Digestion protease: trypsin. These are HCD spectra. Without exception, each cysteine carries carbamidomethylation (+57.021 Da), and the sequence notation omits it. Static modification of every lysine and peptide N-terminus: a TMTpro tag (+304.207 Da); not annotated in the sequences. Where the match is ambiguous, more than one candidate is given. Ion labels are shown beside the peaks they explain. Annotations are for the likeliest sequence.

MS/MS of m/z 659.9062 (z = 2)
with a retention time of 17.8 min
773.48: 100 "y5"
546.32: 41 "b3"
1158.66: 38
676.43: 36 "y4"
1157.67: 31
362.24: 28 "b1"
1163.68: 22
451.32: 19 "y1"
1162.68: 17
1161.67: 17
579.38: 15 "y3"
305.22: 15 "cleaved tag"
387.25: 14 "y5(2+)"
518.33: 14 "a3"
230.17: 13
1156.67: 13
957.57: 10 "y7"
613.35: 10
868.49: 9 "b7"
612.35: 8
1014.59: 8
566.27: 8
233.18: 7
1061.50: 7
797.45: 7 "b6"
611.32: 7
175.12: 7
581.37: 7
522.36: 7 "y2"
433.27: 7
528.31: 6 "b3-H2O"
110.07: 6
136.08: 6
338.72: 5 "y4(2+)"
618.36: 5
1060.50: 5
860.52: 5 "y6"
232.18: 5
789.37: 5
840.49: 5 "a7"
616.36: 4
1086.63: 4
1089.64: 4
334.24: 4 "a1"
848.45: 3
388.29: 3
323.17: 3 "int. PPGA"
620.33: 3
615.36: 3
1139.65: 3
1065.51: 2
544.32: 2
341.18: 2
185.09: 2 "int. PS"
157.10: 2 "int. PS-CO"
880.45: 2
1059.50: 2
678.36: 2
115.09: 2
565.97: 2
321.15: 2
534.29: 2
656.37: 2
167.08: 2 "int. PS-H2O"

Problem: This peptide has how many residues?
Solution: 8 residues.

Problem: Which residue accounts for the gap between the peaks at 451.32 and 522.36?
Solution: A difference of 71.04 is observed; it matches alanine (A), residue mass 71.04.

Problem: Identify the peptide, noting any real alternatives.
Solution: GPSPPGAK
Probability: 90%
Runners-up: n/a